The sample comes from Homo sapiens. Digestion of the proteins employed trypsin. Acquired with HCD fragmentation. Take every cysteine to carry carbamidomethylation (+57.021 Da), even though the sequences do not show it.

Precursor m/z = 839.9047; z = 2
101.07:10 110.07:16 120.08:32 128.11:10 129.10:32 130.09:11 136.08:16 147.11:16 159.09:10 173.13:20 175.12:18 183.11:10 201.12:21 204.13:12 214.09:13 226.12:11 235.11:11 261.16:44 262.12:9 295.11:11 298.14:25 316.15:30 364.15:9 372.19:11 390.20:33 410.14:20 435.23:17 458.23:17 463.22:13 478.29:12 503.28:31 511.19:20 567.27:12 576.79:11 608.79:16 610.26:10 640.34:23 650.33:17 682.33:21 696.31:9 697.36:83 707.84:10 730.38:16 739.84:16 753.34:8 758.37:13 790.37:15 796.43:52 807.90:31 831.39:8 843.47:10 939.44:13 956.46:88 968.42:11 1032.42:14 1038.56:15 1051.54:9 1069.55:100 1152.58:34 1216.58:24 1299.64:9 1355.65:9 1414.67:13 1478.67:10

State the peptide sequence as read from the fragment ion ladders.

Precursor (2+) at m/z 839.9047: neutral mass 1677.795 Da.

y ladder as read from the C-terminus, with water plus a proton (19.018) as the base:
y1 147.11: +128.09 = K
y2 204.13: +57.02 = G
y3 261.16: +57.03 = G
y4 390.20: +129.04 = E
y5 503.28: +113.08 = L/I
y6 640.34: +137.06 = H
y7 697.36: +57.02 = G
y8 796.43: +99.07 = V
y9 956.46: +160.03 = C(+57.02)
y10 1069.55: +113.09 = L/I
y11 1216.58: +147.03 = M(+15.99)
y13 1478.67: +262.09 = tentatively D + F, or M + M, order unknown
End of the y ladder to MH+: 200.13 = tentatively L/I + S, or T + V, order unknown

Reading from the N-terminal end, the b series starts at a proton (1.007):
b2 201.12: +200.11 = tentatively L/I + S, or T + V, order unknown
b3 316.15: +115.03 = D
b4 463.22: +147.07 = F
b5 610.26: +147.04 = M(+15.99)

That gives {200.11}DFM[Oxidation]LCVGHLEGGK; these steps do not settle the rest. Each L may be isoleucine.

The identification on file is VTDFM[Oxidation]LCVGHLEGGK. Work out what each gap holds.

200.11: VT, 200.116 by calculation
Calculated mass 1677.785 Da; observed 1677.795 Da.

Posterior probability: 0.99
Marked peaks: y1 147.11, y2 204.13, y3 261.16, y4 390.20, y5 503.28, y6 640.34, y7 697.36, y8 796.43, y9 956.46, y10 1069.55, y11 1216.58, y11²⁺ 608.79, y12²⁺ 682.33, y13 1478.67, y13²⁺ 739.84, y14²⁺ 790.37, b2 201.12, b3 316.15, b4 463.22, b5 610.26, y1-H2O 129.10, y1-NH3 130.09, y4-H2O 372.19, y9-NH3 939.44, y10-H2O 1051.54, y11-CH4SO 1152.58, y11-CH4SO²⁺ 576.79, y12-CH4SO²⁺ 650.33, y13-CH4SO 1414.67, y13-CH4SO²⁺ 707.84, y14-CH4SO²⁺ 758.37, b2-H2O 183.11, b3-H2O 298.14, a2 173.13, a4 435.23, prec-CH4SO²⁺ 807.90, prec-NH3²⁺ 831.39, internal-FM[Oxidation] 295.11, internal-TDF 364.15, internal-DFM[Oxidation] 410.14, internal-TDFM[Oxidation] 511.19, H immonium 110.07, F immonium 120.08